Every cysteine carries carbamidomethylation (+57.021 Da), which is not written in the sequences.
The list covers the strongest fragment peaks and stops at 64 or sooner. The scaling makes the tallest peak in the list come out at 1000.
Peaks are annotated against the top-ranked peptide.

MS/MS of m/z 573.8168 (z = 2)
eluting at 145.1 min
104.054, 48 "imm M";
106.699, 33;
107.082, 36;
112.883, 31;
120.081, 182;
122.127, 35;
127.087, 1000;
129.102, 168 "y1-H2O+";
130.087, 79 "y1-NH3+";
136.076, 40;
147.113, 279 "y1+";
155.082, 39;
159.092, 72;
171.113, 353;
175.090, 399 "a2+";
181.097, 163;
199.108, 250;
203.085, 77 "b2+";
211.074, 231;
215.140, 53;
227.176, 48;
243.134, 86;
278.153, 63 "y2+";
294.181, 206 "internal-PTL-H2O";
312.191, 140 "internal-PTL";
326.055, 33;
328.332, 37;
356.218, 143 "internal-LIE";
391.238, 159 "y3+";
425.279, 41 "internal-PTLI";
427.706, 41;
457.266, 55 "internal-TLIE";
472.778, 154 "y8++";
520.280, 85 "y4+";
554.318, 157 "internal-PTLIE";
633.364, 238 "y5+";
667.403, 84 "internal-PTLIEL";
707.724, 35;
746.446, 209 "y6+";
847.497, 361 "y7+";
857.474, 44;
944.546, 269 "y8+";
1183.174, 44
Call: AMPTLIELMK
Probability correct: 99%
Calculated monoisotopic mass: 1145.6188 Da; Error: +0.2 ppm; Intensity explained: 54%; Cleavages seen: 8 of 9; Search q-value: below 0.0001; From protein: Importin subunit beta-1 (KPNB1, Q14974); Precursor neutral mass: 1145.619 Da; Cleavage: one end was not made by the enzyme

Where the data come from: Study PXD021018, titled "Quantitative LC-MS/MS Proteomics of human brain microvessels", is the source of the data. The sample analysed here came from Homo sapiens. Conditions of this sample: material: brain microvessels; extract: tryptic peptides (FASP). Digestion was done with trypsin. These are HCD spectra acquired on Q Exactive HF.